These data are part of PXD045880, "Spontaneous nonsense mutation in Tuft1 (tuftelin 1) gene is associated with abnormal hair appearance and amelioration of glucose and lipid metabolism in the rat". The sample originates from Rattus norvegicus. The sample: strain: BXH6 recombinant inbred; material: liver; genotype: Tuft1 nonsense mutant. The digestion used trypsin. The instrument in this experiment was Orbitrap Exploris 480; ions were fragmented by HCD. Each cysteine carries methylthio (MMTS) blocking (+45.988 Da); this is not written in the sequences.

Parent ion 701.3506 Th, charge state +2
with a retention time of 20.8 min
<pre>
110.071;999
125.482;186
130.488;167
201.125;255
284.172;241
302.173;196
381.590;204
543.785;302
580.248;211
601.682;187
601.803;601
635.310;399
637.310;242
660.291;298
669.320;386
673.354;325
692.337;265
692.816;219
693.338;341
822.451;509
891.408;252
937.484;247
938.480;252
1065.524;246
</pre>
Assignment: AQHQDPDVGGLHK [99%]
Mods: none; Molecular formula: C59H92N20O20; Calculated monoisotopic mass: 1400.6797 Da; Matched intensity: 51%; Bond coverage: 6 of 12; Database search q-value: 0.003; Source protein: DnaJ heat shock protein family (Hsp40) member B2 (Dnajb2, A0A8I6A3U5); Location: 289-301; Protein's organism: Rattus norvegicus; Stretches of unproven order: A1-Q2, P6-V8, G9-L11, H12-K13
Labelled peaks: 110.071 H immonium, 284.172 y2, 580.248 b5, 601.803 y11^2+, 692.337 prec-18^2+, 822.451 y8, 891.408 b8, 937.484 y9, 938.480 y9 13C, 1065.524 y10